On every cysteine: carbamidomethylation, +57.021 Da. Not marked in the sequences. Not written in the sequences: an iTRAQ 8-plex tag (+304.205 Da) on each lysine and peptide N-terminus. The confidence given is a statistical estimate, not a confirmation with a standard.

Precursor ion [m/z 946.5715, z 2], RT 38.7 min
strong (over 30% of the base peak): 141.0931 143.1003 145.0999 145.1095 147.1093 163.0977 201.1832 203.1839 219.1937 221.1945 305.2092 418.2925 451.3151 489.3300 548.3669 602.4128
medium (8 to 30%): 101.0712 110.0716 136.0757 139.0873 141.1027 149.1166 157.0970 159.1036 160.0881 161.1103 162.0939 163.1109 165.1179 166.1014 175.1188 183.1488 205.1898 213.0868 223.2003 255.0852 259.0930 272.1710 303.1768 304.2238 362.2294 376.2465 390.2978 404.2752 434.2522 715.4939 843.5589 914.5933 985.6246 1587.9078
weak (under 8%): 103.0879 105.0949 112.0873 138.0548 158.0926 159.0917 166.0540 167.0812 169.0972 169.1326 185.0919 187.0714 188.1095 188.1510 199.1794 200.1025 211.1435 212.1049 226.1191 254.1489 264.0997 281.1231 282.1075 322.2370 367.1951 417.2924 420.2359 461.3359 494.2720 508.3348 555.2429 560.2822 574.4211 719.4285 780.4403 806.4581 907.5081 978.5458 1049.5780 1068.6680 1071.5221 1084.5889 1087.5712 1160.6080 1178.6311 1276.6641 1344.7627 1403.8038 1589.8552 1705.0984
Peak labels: y1+ +K at 451.3151; y2+ +P at 548.3669; y4+ +GN at 719.4285; y5+ +S at 806.4581; y6+ +T at 907.5081; y7+ +A at 978.5458; y8+ +A at 1049.5780; y11+ +LLQ at 1403.8038; b1+ +L at 418.2925; b2+ +A at 489.3300; b3+ +L at 602.4128; b4+ +L at 715.4939; b5+ +Q at 843.5589; b6+ +A at 914.5933; b7+ +A at 985.6246; b11+ at 1344.7627; y9-NH3+ at 1160.6080; b8-H2O+ at 1068.6680; a1+ at 390.2978; a2+ at 461.3359; a3+ at 574.4211; Q immonium at 101.0712; whole tag at 305.2092
Likeliest peptide: LALLQAATSGNPK, probability 99%
PTMs: only the fixed ones
Calculated mass: 1891.1352 Da
Mass error: -3.6 ppm
Bonds covered: 11 of 12
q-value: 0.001
Order not fixed by the main ion series: G10-N11

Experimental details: The biological material was derived from Microcystis aeruginosa. Sample details: strain: FACHB-905; material: cells; medium: BG-11 with varied phosphorus; time: 7 days; mixed conditions: phosphorus 5.4 mg/L (2 replicates), 0.054 mg/L (3 replicates), 0 mg/L (3 replicates); fraction: SCX fraction 6. Protease used: trypsin. MS instrument: Q Exactive HF | fragmentation: HCD.